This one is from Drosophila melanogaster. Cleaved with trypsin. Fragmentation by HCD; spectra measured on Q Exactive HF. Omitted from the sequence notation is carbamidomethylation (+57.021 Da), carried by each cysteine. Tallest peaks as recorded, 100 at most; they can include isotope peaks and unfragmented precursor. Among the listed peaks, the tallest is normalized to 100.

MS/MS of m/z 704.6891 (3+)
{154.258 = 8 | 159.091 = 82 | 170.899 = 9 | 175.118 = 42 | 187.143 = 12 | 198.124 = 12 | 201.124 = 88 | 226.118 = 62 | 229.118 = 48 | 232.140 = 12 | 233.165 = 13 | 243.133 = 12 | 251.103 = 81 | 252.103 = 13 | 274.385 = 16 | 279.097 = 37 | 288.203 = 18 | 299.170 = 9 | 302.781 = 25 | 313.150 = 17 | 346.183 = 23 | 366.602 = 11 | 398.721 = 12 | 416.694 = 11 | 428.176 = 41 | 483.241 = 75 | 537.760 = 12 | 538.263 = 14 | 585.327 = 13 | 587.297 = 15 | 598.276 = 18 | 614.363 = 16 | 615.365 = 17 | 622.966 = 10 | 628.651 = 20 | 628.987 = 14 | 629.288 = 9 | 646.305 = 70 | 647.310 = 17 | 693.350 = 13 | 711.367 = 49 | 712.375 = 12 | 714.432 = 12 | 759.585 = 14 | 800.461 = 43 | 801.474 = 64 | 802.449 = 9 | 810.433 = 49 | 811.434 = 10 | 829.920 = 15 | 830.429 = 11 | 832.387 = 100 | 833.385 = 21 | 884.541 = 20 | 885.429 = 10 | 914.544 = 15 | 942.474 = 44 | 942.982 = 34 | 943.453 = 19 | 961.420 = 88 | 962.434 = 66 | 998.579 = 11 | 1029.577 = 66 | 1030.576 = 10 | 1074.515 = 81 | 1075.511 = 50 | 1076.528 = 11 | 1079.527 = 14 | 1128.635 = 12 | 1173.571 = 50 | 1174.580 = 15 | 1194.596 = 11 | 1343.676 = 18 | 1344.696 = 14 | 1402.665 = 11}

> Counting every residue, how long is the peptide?
Residues: 18.

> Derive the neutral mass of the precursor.
2111.045 Da, the result of (m/z minus 1.00728) times 3.

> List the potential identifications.
VEPQSDLGLVIEWYHNGR
Estimated probability: 0.99

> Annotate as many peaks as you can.
175.118 y1; 232.140 y2; 346.183 y3; 483.241 y4; 646.305 y5; 832.387 y6; 416.694 y6++; 961.420 y7; 1074.515 y8; 537.760 y8++; 1173.571 y9; 587.297 y9++; 1343.676 y11; 829.920 y14++; 942.474 y16++; 628.651 y16+++; 229.118 b2; 629.288 y5-NH3; 885.429 y15-NH3++; 201.124 a2; 198.124 int PQ-CO; 226.118 int PQ; 243.133 int IE; 313.150 int PQS; 428.176 int PQSD; 159.091 imm W; 538.263 y8++ isotope; 628.987 y16+++ isotope; 647.310 y5 isotope; 830.429 y14++ isotope; 833.385 y6 isotope; 942.982 y16++ isotope; 1075.511 y8 isotope; 1174.580 y9 isotope